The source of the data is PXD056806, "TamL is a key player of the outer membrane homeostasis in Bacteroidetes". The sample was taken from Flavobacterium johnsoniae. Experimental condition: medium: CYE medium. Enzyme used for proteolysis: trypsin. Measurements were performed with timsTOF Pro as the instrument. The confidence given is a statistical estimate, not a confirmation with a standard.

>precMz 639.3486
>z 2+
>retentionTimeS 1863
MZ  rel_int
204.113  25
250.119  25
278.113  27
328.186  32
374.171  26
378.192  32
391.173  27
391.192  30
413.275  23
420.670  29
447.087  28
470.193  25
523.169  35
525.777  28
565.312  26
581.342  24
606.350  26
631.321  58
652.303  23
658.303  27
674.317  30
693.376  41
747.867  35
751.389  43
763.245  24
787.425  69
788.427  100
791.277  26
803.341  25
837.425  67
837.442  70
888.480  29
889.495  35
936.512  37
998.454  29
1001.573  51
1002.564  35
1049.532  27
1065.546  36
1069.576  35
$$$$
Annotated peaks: 606.350 y6, 693.376 y7, 837.425 y9, 936.512 y10, 1065.546 y11
Best hit: LVEVSGSSSSVVK
Posterior probability: 90%
Modified residues: none; Chemical formula: C54H96N14O21; Error: -3.8 ppm; Share of listed intensity explained: 15%; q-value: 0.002; Observed mass: 1276.683 Da